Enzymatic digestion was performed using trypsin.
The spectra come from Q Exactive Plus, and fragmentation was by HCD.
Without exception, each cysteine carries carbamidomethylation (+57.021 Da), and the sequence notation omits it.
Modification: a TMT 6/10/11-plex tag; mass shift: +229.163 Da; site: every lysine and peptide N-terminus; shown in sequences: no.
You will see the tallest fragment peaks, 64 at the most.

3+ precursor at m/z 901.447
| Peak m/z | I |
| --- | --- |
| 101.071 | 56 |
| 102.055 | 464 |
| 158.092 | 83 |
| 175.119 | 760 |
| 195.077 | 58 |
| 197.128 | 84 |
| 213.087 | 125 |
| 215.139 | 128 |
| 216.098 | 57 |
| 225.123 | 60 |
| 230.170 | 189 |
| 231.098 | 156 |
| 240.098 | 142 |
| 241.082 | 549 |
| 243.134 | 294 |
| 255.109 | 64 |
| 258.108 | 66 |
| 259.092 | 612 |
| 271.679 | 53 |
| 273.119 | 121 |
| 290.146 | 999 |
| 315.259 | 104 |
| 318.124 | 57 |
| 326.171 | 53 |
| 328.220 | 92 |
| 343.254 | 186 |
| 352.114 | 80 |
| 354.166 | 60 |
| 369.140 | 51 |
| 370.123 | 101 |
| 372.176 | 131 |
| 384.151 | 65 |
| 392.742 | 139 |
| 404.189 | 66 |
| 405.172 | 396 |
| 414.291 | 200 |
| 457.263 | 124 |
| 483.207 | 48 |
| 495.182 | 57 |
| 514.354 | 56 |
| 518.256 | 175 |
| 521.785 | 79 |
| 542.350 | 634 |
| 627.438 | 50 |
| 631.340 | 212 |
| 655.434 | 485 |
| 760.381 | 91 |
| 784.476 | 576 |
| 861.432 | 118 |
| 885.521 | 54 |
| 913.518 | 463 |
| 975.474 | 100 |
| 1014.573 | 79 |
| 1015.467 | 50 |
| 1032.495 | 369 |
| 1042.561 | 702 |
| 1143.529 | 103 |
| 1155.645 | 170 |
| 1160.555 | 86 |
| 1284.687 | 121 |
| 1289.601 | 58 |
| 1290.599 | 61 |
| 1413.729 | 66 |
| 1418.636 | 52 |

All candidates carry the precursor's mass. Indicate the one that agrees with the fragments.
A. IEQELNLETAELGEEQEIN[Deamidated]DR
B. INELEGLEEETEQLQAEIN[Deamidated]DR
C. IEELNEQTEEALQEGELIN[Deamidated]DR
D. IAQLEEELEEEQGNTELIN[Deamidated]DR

Answer: D

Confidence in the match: 0.99
Interpreted peaks: 175.12 -> y1, 290.15 -> y2, 405.17 -> y3, 518.26 -> y4, 631.34 -> y5, 760.38 -> y6, 861.43 -> y7, 975.47 -> y8, 1032.50 -> y9, 1160.56 -> y10, 1289.60 -> y11, 1418.64 -> y12, 343.25 -> b1, 414.29 -> b2, 542.35 -> b3, 655.43 -> b4, 784.48 -> b5, 913.52 -> b6, 1042.56 -> b7, 1155.65 -> b8, 1284.69 -> b9, 1413.73 -> b10, 158.09 -> y1-NH3, 273.12 -> y2-NH3, 1015.47 -> y9-NH3, 1143.53 -> y10-NH3, 315.26 -> a1, 514.35 -> a3, 627.44 -> a4, 885.52 -> a6, 1014.57 -> a7, 213.09 -> internal-TE-H2O, 215.14 -> internal-LE-CO, 216.10 -> internal-NT, 225.12 -> internal-LE-H2O, 231.10 -> internal-TE, 240.10 -> internal-EQ-H2O, 241.08 -> internal-EE-H2O, 243.13 -> internal-LE, 258.11 -> internal-EQ, 259.09 -> internal-EE, 354.17 -> internal-LEE-H2O, 372.18 -> internal-LEE, 457.26 -> internal-TELI, 101.07 -> Q immonium, 102.06 -> E immonium, 230.17 -> cleaved tag, 1290.60 -> y11 M+1